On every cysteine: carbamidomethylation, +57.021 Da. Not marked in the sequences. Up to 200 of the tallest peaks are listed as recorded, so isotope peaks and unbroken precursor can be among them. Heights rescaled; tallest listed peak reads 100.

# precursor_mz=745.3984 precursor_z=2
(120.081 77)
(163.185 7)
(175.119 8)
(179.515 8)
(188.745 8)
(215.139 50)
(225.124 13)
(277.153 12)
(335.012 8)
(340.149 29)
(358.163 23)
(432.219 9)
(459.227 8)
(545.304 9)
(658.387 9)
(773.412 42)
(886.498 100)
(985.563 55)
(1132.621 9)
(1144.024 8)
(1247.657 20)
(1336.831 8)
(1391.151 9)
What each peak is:
ion	m/z
y1 +R	175.119
y3 +QE	432.219
y4 +L	545.304
y5 +I	658.387
y6 +D	773.412
y7 +I	886.498
y8 +V	985.563
y9 +F	1132.621
y10 +D	1247.657
b3 +ELD	358.163
b2-H2O	225.124
b3-H2O	340.149
a2	215.139
immonium F	120.081
Interpretation: ELDFVIDILQER (99%)
PTMs: none
Formula: C67H108N16O22
From protein: Uncharacterized protein (NVIE_015340, A0A060HKJ7)
Protein positions: 29-40
Neutral mass: 1488.782 Da
Order not fixed by the main ion series: E1-L2, Q10-E11

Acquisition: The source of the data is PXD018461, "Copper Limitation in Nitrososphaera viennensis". The sample was prepared from Nitrososphaera viennensis EN76. The protease used was trypsin. Measured on Q Exactive Plus. Fragment m/z values are singly charged equivalents where a charge could be assigned, and as recorded otherwise.